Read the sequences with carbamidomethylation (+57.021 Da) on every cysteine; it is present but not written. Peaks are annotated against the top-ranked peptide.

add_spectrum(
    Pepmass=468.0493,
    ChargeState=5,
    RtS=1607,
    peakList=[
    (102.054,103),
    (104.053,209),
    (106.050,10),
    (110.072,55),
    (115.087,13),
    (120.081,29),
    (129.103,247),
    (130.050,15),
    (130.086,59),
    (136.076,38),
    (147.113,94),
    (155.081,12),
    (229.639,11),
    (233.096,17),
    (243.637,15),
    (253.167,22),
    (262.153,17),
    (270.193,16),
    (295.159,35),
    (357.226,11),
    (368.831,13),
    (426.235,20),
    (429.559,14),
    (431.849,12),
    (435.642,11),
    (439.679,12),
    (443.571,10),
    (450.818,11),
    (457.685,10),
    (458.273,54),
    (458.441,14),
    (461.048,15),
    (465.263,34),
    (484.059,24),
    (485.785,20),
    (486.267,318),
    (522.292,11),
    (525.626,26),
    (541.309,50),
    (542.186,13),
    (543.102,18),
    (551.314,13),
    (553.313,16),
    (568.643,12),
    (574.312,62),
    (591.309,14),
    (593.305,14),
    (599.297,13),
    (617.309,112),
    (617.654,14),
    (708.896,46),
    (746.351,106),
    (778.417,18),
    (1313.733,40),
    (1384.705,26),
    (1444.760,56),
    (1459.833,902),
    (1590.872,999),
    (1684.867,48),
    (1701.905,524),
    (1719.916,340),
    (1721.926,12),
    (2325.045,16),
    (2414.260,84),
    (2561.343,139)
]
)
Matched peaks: 102.054 imm(E), 104.053 imm(M), 129.103 y1-H2O, 130.086 y1-NH3, 147.113 y1, 243.637 b4(2+), 253.167 b2-NH3, 270.193 b2, 357.226 b3, 458.273 a4, 486.267 b4, 599.297 b5-H2O, 617.309 b5, 617.654 y16(3+), 746.351 b6, 1459.833 y13, 1590.872 y14, 1701.905 y15-H2O, 1719.916 y15
Putative peptide: LRSEMEMGLRKETNSRATVK
Est. probability: 90%
Not ruled out: none found
Molecular formula: C95H170N32O32S2
Calculated mass: 2335.2100 Da
Bonds covered: 7 of 19
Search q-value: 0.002
Protein: Hexokinase-1 (Hk1, P17710)
Position in protein: 547-566
Protein's organism: Mus musculus

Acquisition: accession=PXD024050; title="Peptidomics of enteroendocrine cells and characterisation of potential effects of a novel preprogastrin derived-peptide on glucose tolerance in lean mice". Taxon: Mus musculus. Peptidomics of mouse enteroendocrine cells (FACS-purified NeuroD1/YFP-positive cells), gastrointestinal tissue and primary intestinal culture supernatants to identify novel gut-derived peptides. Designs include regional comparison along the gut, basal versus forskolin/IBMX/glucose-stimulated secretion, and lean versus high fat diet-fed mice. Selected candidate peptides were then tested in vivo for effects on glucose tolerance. Which protease was used? None; the peptides were measured undigested. The mass spectrometer used for acquisition was Q Exactive.